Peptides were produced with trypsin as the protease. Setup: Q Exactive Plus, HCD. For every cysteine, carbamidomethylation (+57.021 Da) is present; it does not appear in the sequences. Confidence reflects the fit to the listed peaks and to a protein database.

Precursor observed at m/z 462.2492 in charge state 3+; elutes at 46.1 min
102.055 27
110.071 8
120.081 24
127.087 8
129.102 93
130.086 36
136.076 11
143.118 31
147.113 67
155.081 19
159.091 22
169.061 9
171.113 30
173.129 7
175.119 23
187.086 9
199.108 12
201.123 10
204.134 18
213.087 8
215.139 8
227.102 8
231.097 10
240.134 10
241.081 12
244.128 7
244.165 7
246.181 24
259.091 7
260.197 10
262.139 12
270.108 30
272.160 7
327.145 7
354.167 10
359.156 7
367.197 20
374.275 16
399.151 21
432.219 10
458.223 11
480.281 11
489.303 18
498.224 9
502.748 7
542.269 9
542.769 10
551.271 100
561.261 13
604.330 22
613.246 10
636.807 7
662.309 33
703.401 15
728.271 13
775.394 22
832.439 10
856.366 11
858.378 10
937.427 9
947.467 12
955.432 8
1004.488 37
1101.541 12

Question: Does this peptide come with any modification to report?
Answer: Yes. Modification(s): deamidation on N10.

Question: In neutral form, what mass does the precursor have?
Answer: The value is 1383.726 Da, the product of (m/z − 1.00728) and 3.

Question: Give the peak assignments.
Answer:
  147.113 y1
  246.181 y2
  374.275 y3
  489.303 y4
  604.330 y5
  703.401 y6
  832.439 y7
  947.467 y8
  1004.488 y9
  502.748 y9(2+)
  1101.541 y10
  551.271 y10(2+)
  171.113 b2
  129.102 y1-18
  130.086 y1-17
  542.269 y10-18(2+)
  143.118 a2
  127.087 internal PG-28
  155.081 internal PG
  244.128 internal N(deam)K
  270.108 internal PGD
  359.156 internal DN(deam)K
  399.151 internal PGDE
  458.223 internal VDN(deam)K
  613.246 internal PGDEVD
  102.055 imm E
  542.769 y10-18(2+) 13C

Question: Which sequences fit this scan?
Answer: LGLPGDEVDN(deam)KVK [99%]

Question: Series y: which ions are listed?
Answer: y1, y2, y3, y4, y5, y6, y7, y8, y9 and y10.

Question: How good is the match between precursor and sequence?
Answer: The calculated value is m/z 462.2488, and the resulting error is +0.9 ppm.

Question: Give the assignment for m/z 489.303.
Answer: That's y4 at m/z 489.303, in other words the last 4 residues (NKVK), charge 1+.